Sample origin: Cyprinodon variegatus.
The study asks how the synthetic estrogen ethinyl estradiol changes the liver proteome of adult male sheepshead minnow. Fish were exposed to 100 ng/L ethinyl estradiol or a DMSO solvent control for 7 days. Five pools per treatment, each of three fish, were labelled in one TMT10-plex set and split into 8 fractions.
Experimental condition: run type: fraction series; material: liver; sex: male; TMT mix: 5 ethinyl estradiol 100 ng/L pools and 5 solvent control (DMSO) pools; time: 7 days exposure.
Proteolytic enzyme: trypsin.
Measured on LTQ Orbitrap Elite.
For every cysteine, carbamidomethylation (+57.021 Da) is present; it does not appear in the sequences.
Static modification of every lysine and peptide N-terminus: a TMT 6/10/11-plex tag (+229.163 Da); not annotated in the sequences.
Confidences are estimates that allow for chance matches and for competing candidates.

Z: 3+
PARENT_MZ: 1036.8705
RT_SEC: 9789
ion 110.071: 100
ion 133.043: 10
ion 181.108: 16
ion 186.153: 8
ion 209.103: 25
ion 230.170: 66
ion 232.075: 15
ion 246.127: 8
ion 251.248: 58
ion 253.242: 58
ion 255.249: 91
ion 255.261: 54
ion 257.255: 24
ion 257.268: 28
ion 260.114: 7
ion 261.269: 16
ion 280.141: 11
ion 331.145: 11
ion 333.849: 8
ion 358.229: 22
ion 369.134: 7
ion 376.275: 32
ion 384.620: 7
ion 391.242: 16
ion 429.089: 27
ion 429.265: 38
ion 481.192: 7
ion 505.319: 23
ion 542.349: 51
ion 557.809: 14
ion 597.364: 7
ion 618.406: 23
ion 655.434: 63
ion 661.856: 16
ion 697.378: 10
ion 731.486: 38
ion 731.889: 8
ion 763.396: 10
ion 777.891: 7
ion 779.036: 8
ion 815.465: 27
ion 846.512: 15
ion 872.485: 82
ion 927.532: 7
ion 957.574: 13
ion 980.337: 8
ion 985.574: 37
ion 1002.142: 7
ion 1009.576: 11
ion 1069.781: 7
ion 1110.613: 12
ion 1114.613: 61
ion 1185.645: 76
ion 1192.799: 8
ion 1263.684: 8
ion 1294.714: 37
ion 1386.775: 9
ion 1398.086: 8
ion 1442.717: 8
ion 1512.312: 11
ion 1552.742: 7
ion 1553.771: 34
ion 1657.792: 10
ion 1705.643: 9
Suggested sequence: QAILCGIEAHACIACTTYDLLEK
P(correct): 99%
Modifications: only the fixed ones
Precursor error: +1.2 ppm
Matched intensity: 61%
Backbone bonds with an ion: 19 of 22
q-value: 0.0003
Protein: Isochorismatase domain containing 2 (A0A3Q2FC95)
Species: Cyprinodon variegatus
Residues whose order the peaks leave open: I13-T16
Fragment assignments: 110.071 = immonium H, 133.043 = immonium C(cam), 181.108 = int(AH-CO), 209.103 = int(AH), 230.170 = cleaved tag, 232.075 = int(AC), 280.141 = int(AHA), 331.145 = int(LCG), 358.229 = b1, 369.134 = int(HAC), 376.275 = y1, 429.265 = b2, 481.192 = int(TTYD), 505.319 = y2, 542.349 = b3, 618.406 = y3, 655.434 = b4, 661.856 = b10^2, 697.378 = b11^2, 731.486 = y4, 815.465 = b5, 846.512 = y5, 872.485 = b6, 957.574 = a7, 985.574 = b7, 1009.576 = y6, 1110.613 = y7, 1114.613 = b8, 1185.645 = b9, 1553.771 = b12